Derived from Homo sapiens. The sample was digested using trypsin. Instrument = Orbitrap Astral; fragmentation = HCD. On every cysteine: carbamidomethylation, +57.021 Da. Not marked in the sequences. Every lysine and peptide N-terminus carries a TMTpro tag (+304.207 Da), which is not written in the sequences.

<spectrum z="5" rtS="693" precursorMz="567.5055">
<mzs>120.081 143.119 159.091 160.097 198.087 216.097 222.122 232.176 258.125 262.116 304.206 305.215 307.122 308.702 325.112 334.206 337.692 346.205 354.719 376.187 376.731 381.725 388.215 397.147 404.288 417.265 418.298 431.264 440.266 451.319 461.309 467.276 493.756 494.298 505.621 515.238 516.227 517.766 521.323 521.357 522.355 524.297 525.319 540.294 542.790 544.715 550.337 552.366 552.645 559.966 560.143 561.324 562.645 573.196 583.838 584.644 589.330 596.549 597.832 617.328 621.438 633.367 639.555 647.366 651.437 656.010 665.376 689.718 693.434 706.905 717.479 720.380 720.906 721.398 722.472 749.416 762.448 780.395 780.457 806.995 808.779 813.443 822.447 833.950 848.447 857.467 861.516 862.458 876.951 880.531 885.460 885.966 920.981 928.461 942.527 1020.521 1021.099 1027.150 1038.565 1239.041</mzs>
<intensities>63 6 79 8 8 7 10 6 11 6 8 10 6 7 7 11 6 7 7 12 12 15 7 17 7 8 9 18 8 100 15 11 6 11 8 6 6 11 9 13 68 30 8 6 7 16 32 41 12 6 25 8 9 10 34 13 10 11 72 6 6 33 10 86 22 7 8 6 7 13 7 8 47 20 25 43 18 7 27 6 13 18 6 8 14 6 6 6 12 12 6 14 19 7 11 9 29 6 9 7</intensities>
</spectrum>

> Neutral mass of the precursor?
The calculation (m/z − 1.00728) × 5 returns 2832.491 Da.

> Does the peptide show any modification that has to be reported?
No, none to report.

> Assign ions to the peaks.
120.081 F immonium | 159.091 W immonium | 160.097 W immonium isotope | 198.087 int QS-H2O | 216.097 int QS | 258.125 int WA | 262.116 int NF | 305.215 tag ion | 346.205 y3-NH3++ | 354.719 y3++ | 418.298 b1+ | 451.319 y1+ | 467.276 b5++ | 522.355 y2+ | 524.297 b6++ | 597.832 b7++ | 647.366 b8++ | 720.906 b9++ | 749.416 b10++ | 813.443 b11++ | 848.447 b12-NH3++ | 876.951 b13-NH3++ | 885.460 b13++ | 885.966 b13++ isotope | 920.981 b14++

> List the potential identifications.
#1 IFRPDNFVFGQSGAGNNWAK (0.99)

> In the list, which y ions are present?
y1, y2 and y3.

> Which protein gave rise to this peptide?
Tubulin beta-4A chain (TUBB4A, P04350), residues 84 to 103; the same sequence is also encoded elsewhere (other genes: 4).

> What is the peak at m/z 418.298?
m/z 418.298 corresponds to b1+, i.e. the first residue (I), charge 1+.